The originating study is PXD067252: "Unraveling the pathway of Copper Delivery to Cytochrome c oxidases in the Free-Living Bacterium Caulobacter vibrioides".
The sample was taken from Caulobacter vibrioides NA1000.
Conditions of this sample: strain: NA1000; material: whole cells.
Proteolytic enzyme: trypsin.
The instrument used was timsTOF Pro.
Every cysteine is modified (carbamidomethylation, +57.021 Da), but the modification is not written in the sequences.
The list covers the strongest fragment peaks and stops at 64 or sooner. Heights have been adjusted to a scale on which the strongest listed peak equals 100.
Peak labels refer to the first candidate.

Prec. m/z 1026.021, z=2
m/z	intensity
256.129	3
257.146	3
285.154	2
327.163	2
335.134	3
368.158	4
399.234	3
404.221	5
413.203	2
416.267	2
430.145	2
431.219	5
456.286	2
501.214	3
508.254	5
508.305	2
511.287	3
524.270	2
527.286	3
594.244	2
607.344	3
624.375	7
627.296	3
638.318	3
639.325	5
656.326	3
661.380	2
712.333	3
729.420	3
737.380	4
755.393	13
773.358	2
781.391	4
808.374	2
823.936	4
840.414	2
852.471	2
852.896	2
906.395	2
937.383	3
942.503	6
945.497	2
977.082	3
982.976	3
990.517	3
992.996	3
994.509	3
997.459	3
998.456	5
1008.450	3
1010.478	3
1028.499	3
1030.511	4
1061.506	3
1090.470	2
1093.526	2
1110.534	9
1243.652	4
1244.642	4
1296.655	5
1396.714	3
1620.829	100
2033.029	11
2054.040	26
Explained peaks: y_6 at 781.391 | y_8 +SQ(deam) at 997.459 | y_9 +I at 1110.534 | y_11 +SV at 1296.655 | y_15 at 1620.829 | b_4 at 431.219 | b_7 +PGA at 656.326 | b_8 +V at 755.393 | y_9-NH3 at 1093.526 | b_4-H2O at 413.203 | b_7-H2O at 638.318 | b_8-H2O at 737.380 | internal-TPG at 256.129 | internal-PGAVSV at 511.287
Call: LSETPGAVSVISQ(deam)ESYINR
Confidence: probable, 85%
Modified residues: deamidation on Q13
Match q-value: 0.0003
Protein: TonB dependent receptor (CCNA_03615, A0A0H3CDK2)
Species: Caulobacter vibrioides
Stretches of unproven order: L1-T4, P5-A7, S9-V10, S12-Q13, E14-R19